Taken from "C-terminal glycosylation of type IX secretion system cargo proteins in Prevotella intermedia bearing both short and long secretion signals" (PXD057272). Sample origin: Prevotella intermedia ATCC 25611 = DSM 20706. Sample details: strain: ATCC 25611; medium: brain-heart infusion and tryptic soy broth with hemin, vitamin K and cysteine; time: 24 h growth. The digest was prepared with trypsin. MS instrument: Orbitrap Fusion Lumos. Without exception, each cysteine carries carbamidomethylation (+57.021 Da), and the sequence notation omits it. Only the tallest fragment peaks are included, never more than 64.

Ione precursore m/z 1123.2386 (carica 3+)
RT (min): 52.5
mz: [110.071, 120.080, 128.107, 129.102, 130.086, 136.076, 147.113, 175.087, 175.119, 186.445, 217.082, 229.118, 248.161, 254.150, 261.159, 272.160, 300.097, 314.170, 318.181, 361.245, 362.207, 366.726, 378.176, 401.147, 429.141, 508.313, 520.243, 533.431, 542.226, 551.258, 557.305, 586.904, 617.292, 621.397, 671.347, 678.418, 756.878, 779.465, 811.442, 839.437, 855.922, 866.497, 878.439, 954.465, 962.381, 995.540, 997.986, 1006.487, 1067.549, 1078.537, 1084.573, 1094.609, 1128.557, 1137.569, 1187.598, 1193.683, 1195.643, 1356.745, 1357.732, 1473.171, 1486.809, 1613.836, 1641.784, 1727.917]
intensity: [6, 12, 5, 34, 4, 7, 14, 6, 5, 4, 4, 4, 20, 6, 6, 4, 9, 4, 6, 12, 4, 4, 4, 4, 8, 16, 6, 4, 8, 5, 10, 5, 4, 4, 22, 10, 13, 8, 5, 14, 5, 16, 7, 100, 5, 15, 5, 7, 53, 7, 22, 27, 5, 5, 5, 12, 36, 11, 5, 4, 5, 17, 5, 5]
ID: VTAERNPADLKW(ox)DEIGAEYVVESTGLFLTK [75%]; alternatively something unlisted [25%]
Precursor neutral mass: 3366.694 Da
Labelled peaks: 120.08 imm(F), 129.10 y_1-H2O, 130.09 y_1-NH3, 136.08 imm(Y), 147.11 y_1, 217.08 internal ES, 229.12 internal DL, 248.16 y_2, 254.15 b_3-H2O, 261.16 internal LF, 272.16 b_3, 318.18 internal GLF, 361.25 y_3, 362.21 internal YVV, 508.31 y_4, 557.31 b_5, 621.40 y_5, 671.35 b_6, 678.42 y_6, 756.88 b_13(2+), 779.47 y_7, 811.44 a_8, 839.44 b_8, 866.50 y_8, 954.47 b_9, 995.54 y_9, 1006.49 b_18(2+), 1067.55 b_10, 1094.61 y_10, 1128.56 b_20-H2O(2+), 1193.68 y_11, 1195.64 b_11, 1356.75 y_12, 1613.84 y_15, 1641.78 b_14